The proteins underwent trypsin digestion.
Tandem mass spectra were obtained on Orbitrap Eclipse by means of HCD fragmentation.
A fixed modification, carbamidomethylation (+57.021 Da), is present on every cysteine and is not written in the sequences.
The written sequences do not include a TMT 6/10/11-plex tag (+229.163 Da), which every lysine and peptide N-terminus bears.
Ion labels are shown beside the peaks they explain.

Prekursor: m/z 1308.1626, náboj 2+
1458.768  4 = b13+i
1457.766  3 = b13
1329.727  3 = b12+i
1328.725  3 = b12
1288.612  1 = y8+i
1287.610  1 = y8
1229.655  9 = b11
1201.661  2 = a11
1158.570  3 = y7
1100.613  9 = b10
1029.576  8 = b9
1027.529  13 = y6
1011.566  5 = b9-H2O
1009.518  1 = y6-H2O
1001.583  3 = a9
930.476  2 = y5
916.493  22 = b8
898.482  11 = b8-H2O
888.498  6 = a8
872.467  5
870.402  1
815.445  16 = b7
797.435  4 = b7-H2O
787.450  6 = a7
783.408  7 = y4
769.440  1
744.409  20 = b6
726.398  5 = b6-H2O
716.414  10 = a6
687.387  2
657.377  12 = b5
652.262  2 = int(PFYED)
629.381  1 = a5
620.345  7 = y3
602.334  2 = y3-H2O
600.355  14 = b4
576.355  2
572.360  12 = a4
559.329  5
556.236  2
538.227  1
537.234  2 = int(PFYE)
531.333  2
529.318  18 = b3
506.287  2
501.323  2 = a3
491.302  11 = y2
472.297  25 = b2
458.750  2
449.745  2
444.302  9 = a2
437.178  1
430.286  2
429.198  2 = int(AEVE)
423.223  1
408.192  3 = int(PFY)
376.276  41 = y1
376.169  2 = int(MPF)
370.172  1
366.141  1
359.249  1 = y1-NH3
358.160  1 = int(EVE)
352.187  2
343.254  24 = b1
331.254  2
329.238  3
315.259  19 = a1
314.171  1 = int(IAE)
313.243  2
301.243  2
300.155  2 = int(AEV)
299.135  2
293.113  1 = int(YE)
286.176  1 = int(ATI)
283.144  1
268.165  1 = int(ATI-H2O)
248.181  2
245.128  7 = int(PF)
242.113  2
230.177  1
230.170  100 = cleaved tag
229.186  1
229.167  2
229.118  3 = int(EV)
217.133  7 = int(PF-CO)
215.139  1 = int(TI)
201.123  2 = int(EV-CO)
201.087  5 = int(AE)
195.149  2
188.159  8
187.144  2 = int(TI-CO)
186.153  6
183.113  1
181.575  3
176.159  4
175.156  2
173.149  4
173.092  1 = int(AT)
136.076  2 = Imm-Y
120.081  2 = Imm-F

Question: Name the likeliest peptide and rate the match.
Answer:
1) LEGAGSATIAEVEMPFYEDK (0.99)

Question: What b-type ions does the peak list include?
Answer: b1, b2, b3, b4, b5, b6, b7, b8, b9, b10, b11, b12 and b13.

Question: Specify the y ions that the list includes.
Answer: y1, y2, y3, y4, y5, y6, y7 and y8.

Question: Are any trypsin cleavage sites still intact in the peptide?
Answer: It has none.

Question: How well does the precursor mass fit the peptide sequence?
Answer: Theoretical m/z 1308.1694; mass error -5.2 ppm.